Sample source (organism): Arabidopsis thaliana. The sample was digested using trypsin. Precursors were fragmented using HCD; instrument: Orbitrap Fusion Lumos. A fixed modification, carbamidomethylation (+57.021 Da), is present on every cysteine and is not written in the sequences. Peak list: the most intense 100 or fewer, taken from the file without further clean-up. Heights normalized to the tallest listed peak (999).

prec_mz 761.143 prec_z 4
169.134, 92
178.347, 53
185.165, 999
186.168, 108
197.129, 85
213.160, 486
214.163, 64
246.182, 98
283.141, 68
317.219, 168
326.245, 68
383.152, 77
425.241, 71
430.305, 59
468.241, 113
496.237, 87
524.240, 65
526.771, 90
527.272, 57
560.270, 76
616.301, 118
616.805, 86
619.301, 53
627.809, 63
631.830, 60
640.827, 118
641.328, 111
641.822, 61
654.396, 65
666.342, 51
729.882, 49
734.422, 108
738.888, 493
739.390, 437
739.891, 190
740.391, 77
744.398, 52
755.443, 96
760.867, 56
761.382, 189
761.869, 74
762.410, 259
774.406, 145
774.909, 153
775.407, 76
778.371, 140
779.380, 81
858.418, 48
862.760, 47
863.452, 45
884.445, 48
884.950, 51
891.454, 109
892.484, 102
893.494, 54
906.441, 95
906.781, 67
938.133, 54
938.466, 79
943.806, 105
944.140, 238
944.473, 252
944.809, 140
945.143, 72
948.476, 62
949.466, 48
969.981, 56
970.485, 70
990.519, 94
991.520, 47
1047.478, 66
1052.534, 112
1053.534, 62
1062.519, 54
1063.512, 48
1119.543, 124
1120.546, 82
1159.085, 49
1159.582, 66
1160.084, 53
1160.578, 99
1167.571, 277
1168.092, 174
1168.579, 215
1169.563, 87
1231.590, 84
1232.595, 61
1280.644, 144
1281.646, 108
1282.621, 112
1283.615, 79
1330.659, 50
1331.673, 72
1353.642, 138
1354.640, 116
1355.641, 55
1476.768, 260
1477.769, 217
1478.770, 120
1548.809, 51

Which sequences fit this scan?
VIIMNHPGQIGNGYAPVLDCHTSHIAVK (99%)

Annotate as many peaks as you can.
PV-CO internal = 169.134; a2 = 185.165; a2 13C = 186.168; PV internal = 197.129; b2 = 213.160; b2 13C = 214.163; y2 = 246.182; PGQ internal = 283.141; y3 = 317.219; b3 = 326.245; MNH internal = 383.152; PVLD internal = 425.241; y4 = 430.305; IMNH internal = 496.237; y9++ = 526.771; y9++ 13C = 527.272; y11++ = 640.827; y11++ 13C = 641.328; y6 = 654.396; y13-H2O++ = 729.882; y13++ = 738.888; y13++ 13C = 739.390; y13++ 13C2 = 739.891; y13++ 13C3 = 740.391; y7 = 755.443; y14++ = 774.406; y14++ 13C = 774.909; y14++ 13C2 = 775.407; y16++ = 884.445; y16++ 13C = 884.950; y26+++ = 943.806; y26+++ 13C = 944.140; y26+++ 13C2 = 944.473; y26+++ 13C3 = 944.809; y18++ = 969.981; y18++ 13C = 970.485; b9 = 990.519; b9 13C = 991.520; y9 = 1052.534; y9 13C = 1053.534; y22-NH3++ = 1159.085; y22-NH3++ 13C = 1159.582; y22-NH3++ 13C2 = 1160.084; y22-NH3++ 13C3 = 1160.578; y10 = 1167.571; y10 13C = 1168.579; y11 = 1280.644; y11 13C = 1281.646; y13 = 1476.768; y13 13C = 1477.769; y13 13C2 = 1478.770

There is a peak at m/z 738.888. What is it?
At m/z 738.888: y13++, corresponding to the last 13 residues (PVLDCHTSHIAVK), charge 2+.

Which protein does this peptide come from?
Elongation factor 1-alpha 1 (A1, P0DH99), residues 332 to 359; number of other genes with the same peptide: 4.

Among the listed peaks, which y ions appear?
y2, y3, y4, y6, y7, y9, y10, y11, y13, y14, y16, y18 and y26.